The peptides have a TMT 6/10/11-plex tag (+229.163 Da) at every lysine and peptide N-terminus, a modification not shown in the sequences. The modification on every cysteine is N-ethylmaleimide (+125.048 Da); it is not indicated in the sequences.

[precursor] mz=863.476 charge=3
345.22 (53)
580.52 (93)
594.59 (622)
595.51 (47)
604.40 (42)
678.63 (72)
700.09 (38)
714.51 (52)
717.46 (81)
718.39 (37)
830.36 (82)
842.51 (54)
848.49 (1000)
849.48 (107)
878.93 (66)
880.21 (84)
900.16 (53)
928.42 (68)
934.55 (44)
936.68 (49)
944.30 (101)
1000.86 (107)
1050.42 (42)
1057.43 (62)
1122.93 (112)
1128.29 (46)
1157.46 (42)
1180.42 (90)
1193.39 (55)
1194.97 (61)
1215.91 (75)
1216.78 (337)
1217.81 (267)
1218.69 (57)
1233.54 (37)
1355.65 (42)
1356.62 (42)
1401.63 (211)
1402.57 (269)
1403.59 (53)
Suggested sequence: DMAGLLKPAACTMLVS(fo)SLR [possible] or DMAGLLKPAACTMLVSS(fo)LR [possible]
Too few site-determining ions to place the modification firmly.
Identified fragments (best match): 934.55 y8, 1233.54 y10, 1401.63 y12, 880.21 y13 2+, 936.68 y14 2+, 1057.43 y17 2+, 1122.93 y18 2+, 345.22 b1, 604.40 b4, 717.46 b5, 830.36 b6, 594.59 b7 2+, 1355.65 b9, 678.63 b9 2+, 944.30 b13 2+, 1000.86 b14 2+, 718.39 b5 iso1, 1356.62 b9 iso1

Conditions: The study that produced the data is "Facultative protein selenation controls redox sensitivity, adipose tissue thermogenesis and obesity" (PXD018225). Source species: Mus musculus. The digestion used trypsin. The fragmentation method was CID, and the measurements were made on LTQ Orbitrap Velos. Expect fragment mass errors of up to 0.5 m/z.